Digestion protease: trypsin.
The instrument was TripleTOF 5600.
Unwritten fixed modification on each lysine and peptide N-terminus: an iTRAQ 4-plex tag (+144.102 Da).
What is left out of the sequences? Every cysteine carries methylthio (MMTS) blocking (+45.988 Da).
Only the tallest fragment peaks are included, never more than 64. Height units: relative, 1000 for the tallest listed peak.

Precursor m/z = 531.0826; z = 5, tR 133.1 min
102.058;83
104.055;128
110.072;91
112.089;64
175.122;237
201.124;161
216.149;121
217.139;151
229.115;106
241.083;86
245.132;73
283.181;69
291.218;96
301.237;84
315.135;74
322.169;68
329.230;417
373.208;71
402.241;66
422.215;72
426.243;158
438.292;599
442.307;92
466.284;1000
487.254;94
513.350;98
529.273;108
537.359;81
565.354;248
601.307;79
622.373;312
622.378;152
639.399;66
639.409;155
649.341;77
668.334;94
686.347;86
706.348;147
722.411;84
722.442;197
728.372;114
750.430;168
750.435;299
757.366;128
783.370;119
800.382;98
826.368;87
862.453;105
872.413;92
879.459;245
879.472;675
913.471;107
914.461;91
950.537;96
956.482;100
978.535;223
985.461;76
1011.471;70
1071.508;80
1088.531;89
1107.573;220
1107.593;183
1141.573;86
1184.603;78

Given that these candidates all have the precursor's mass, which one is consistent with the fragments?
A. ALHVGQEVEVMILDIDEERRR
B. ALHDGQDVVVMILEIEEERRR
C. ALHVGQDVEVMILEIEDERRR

Best fit: A
How many b and y ions does each candidate match? 15 for A, 5 for B and 9 for C.

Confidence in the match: near certain
Fragment assignments:
104.055 immonium M
110.072 immonium H
175.122 y1
201.124 internal-EV-CO
216.149 b1
229.115 internal-EV
245.132 internal-MI
283.181 b4++
301.237 a2
329.230 b2
373.208 y5++
422.215 y6-NH3++
438.292 a3
466.284 b3
487.254 y7++
537.359 a4
565.354 b4
601.307 y9++
622.378 b5
649.341 y10-NH3++
722.442 a6
728.372 y5-NH3
750.435 b6
862.453 b7-NH3
879.472 b7
956.482 y7-NH3
978.535 b8
1071.508 y8-NH3
1088.531 y8
1107.593 b9
1184.603 y9-NH3